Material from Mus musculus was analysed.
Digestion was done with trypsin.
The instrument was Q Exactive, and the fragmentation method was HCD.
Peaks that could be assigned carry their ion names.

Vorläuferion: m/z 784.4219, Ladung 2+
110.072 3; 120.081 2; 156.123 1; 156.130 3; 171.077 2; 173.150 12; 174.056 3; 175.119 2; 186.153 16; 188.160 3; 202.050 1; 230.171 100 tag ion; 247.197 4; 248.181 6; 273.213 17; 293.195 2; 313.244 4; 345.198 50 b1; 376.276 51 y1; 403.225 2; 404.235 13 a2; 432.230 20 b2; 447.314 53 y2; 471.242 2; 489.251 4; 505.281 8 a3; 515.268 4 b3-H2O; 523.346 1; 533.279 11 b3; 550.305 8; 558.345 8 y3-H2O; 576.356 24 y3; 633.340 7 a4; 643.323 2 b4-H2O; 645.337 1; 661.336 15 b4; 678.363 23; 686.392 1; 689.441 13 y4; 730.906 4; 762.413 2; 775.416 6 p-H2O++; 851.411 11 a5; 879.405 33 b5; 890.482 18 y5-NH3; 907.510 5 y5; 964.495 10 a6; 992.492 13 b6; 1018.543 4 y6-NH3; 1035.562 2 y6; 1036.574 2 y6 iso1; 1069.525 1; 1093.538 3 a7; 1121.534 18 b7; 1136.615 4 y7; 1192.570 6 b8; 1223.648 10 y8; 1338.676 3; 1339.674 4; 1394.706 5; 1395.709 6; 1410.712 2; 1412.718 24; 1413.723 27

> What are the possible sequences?
* [TMT6plex]-DSTQW[Dioxidation]LEAK[TMT6plex] - fairly confident

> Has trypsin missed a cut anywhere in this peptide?
Count: 0.